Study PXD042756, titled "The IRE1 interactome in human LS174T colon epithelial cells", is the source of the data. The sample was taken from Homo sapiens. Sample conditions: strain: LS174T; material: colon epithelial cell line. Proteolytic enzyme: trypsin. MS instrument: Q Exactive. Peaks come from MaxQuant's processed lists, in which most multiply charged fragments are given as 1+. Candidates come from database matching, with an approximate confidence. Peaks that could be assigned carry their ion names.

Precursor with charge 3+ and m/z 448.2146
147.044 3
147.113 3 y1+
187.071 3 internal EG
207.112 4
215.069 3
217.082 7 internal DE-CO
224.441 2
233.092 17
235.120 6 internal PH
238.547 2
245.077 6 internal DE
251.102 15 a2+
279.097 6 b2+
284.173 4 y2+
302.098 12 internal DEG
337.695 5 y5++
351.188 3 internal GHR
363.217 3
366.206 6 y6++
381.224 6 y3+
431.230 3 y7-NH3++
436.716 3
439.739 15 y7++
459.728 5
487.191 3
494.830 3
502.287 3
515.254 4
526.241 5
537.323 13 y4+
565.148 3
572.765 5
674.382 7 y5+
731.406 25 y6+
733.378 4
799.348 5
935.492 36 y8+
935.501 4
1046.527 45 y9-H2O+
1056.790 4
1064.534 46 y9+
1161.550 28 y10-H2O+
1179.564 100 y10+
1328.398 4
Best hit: YDEGFGHRPHK
Est. probability: 0.99
Other contenders: n/a
Modifications: none
Chemical formula: C60H83N19O17
Calculated mass: 1341.6214 Da
Mass error: +0.4 ppm
Share of listed intensity explained: 82%
Bond coverage: 10 of 10
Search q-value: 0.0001
Species: Homo sapiens
Order not shown by the fragments: none